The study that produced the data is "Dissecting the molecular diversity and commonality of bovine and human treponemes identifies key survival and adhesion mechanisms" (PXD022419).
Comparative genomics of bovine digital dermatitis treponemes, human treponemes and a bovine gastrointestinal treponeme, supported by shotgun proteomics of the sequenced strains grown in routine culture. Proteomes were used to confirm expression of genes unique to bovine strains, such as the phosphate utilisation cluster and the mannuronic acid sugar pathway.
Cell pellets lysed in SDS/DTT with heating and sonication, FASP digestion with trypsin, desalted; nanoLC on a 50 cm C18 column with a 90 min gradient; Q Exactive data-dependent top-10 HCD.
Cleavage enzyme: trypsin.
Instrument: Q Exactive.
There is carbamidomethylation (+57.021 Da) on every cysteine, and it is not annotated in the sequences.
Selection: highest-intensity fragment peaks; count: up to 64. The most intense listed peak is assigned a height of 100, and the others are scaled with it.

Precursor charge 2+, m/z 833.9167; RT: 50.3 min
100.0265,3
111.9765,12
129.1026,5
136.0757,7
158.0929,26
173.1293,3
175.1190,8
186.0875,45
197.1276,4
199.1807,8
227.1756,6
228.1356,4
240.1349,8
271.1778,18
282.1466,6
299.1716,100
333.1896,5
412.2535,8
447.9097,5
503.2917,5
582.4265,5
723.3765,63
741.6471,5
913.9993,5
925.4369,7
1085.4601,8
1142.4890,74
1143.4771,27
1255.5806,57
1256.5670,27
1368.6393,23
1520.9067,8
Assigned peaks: 175.1190: y1, 333.1896: y3, 503.2917: y5, 723.3765: y7, 925.4369: y9, 1085.4601: y10, 1142.4890: y11, 1255.5806: y12, 1368.6393: y13, 186.0875: b2, 299.1716: b3, 412.2535: b4, 282.1466: b3-17, 158.0929: a2, 271.1778: a3, 199.1807: int LI-28, 227.1756: int LI, 136.0757: immonium Y
Putative peptide: NALILGCSN(deam)GYGLASR
Conf.: 0.98
PTMs: deamidation on N9
Chemical formula: C70H115N21O24S
Monoisotopic mass: 1665.8145 Da
Bond coverage: 10 of 15
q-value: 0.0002
Protein match: Trans-2-enoyl-CoA reductase [NADH] (fabV, S5ZPF0)
Residues: 47-62
Neutral mass: 1665.819 Da